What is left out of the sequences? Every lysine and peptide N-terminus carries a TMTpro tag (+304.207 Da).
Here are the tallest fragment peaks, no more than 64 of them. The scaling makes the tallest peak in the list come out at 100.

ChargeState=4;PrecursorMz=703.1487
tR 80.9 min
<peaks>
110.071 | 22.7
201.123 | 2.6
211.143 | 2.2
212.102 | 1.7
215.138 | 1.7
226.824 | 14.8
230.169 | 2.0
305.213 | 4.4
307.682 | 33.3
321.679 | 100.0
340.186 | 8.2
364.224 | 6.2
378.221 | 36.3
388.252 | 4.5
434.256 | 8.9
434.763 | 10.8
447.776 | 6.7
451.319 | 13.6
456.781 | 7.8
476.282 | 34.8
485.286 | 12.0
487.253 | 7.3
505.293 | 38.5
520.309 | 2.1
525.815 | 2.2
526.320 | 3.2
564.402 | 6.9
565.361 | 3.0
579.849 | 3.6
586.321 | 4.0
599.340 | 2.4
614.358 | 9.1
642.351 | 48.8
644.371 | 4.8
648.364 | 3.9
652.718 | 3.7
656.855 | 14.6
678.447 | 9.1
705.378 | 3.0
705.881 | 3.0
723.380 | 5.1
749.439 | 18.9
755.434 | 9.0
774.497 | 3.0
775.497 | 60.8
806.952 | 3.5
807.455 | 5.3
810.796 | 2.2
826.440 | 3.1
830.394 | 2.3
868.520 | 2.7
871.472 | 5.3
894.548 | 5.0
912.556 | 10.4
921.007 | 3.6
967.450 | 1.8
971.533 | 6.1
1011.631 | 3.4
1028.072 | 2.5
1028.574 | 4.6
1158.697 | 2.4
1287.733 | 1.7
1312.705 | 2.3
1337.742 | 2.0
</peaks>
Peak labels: Imm-H at 110.07, int(TV) at 201.12, int(PI) at 211.14, int(PN) at 212.10, int(IT) at 215.14, whole tag at 305.21, b3^2+ at 321.68, int(PIE) at 340.19, b4^2+ at 378.22, y4^2+ at 388.25, b1 at 434.26, b5^2+ at 434.76, y1 at 451.32, y5^2+ at 456.78, b6-H2O^2+ at 476.28, b6^2+ at 485.29, int(PIEF) at 487.25, b2 at 505.29, b7-H2O^2+ at 525.82, y2 at 564.40, y7^2+ at 579.85, int(PIEFV) at 586.32, b8^2+ at 599.34, a3 at 614.36, b3 at 642.35, y8^2+ at 644.37, b9^2+ at 656.86, y3 at 678.45, b10^2+ at 705.38, b10^2+ iso1 at 705.88, int(PIEFVH) at 723.38, y10^2+ at 749.44, b4 at 755.43, y4 at 775.50, y11^2+ at 806.95, y11^2+ iso1 at 807.46, b12^2+ at 826.44, b5 at 868.52, y12^2+ at 871.47, y5 at 912.56, y13^2+ at 921.01, y14^2+ at 971.53, y6 at 1011.63, y15^2+ at 1028.07, y15^2+ iso1 at 1028.57, y7 at 1158.70, y8 at 1287.73, b9 at 1312.71
Match: EAHIITVEDPIEFVHPNLK 99%
Modifications: only the fixed ones; Molecular formula: C117[13C]14H207N27[15N]4O36; Calculated mass: 2808.5671 Da; Precursor mass error: -0.5 ppm; Intensity explained: 86%; Cleavages seen: 18 of 18; Protein: Twitching motility protein (pilT, Q6MGS0); Protein positions: 153-171

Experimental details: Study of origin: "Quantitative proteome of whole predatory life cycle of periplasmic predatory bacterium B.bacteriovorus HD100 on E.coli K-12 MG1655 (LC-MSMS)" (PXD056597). Species of origin: Bdellovibrio bacteriovorus HD100. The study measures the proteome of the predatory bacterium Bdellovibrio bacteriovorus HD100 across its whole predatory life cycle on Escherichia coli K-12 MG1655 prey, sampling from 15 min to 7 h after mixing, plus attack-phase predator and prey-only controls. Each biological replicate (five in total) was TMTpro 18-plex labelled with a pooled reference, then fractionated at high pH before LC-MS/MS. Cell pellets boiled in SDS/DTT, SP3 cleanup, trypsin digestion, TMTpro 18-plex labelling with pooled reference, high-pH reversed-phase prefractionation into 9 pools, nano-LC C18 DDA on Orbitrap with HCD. Experimental condition: strain: HD100 and K-12 MG1655; material: cell pellet; genotype: wild type; medium: Ca/HEPES buffer. The peptides come from proteins digested with trypsin. Data were collected on Orbitrap Fusion Lumos.